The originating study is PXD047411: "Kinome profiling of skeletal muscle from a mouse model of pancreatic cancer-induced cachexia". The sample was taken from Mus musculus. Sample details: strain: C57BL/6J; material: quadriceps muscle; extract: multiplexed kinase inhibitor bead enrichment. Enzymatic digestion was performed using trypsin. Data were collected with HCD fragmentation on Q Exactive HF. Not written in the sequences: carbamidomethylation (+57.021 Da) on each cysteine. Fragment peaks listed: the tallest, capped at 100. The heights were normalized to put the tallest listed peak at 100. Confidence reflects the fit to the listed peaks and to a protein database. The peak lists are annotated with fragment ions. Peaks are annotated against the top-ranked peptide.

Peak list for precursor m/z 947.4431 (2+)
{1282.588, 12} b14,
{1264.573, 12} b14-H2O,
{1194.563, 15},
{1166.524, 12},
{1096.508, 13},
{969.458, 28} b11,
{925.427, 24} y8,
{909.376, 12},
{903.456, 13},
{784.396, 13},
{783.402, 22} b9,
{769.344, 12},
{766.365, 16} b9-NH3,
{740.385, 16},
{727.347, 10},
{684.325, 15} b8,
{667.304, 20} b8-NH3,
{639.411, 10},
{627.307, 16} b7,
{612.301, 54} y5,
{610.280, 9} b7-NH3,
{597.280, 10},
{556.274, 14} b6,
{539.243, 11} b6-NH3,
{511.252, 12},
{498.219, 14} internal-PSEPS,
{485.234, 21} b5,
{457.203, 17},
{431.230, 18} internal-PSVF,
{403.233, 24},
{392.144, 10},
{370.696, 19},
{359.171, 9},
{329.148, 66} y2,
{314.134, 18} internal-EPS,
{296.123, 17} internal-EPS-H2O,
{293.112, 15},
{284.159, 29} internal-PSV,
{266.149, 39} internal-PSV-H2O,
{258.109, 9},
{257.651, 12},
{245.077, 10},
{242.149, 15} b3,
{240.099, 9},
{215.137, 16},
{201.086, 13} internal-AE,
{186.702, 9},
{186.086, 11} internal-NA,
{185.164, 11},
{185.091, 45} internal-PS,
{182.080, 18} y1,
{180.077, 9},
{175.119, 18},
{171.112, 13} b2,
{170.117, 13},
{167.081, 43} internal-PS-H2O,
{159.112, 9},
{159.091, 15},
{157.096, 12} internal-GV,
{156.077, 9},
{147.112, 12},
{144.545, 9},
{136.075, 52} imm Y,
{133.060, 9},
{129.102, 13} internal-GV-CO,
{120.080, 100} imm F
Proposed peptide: VAAENAAGVGEPSEPSVFY
How sure: almost certain
Calculated mass: 1892.8792 Da | Bonds covered: 11 of 18 | Protein match: Titin (Ttn, A2ASS6) | Species: Mus musculus